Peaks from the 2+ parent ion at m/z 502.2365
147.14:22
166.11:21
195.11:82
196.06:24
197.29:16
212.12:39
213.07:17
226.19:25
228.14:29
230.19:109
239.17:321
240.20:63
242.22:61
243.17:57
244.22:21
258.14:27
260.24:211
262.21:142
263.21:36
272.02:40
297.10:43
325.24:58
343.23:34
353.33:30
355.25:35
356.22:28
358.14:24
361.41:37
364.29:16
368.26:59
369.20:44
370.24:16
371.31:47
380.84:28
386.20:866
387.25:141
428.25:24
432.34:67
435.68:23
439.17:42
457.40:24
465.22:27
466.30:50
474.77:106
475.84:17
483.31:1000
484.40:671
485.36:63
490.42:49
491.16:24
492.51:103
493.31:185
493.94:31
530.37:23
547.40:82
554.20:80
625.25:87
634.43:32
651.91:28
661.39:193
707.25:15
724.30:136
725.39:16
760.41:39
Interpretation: ENVNDAVDK
Estimated confidence: 99%
Elemental formula: C40H66N12O18; Error: -3.3 ppm; Matched intensity: 20%; Backbone bonds with an ion: 7 of 8; Residues the ladder does not order: E1-N2
Identified fragments:
m/z 147.14: y1
m/z 262.21: y2
m/z 361.41: y3
m/z 432.34: y4
m/z 547.40: y5
m/z 661.39: y6
m/z 760.41: y7
m/z 457.40: b4
m/z 530.37: y5-NH3
m/z 226.19: b2-H2O
m/z 325.24: b3-H2O
m/z 439.17: b4-H2O
m/z 554.20: b5-H2O
m/z 625.25: b6-H2O
m/z 724.30: b7-H2O
m/z 493.31: p-H2O^2+

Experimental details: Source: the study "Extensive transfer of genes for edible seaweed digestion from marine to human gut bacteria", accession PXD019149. This sample is of Bacteroides thetaiotaomicron origin. Sample details: strain: 3731. Digestion was done with trypsin. Instrument: LTQ Orbitrap Classic. Fragments were measured at unit resolution, so match them within 0.5 m/z.